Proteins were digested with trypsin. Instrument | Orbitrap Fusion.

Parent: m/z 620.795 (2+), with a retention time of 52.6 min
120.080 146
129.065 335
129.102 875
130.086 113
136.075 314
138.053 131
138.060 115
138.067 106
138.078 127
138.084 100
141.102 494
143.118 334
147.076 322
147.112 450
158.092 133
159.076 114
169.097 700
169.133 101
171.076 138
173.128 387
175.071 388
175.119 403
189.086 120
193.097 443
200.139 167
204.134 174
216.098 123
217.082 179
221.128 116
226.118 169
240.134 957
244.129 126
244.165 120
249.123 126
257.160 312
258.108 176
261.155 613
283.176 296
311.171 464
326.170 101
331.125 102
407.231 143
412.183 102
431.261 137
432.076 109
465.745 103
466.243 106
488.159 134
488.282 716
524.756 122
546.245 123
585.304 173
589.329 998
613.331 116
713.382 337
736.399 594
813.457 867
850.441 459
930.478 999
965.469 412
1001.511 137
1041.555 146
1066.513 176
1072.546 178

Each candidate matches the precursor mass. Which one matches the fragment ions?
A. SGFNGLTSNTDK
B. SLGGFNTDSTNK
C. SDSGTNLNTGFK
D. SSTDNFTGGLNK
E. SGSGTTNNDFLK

D fits best. How many b and y ions does each candidate match? 1 for A, 2 for B, 1 for C, 10 for D and 1 for E.

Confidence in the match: very high
Interpreted peaks: imm. F 120.080; y1-H2O 129.102; y1-NH3 130.086; a2 147.076; y1 147.112; b2 175.071; int(TGG) 216.098; y2-NH3 244.129; b3-H2O 258.108; y2 261.155; int(TDN) 331.125; y4 431.261; b5-NH3 488.159; y5 488.282; y10-H2O++ 524.756; y6 589.329; y7 736.399; y8 850.441; y9 965.469; y10 1066.513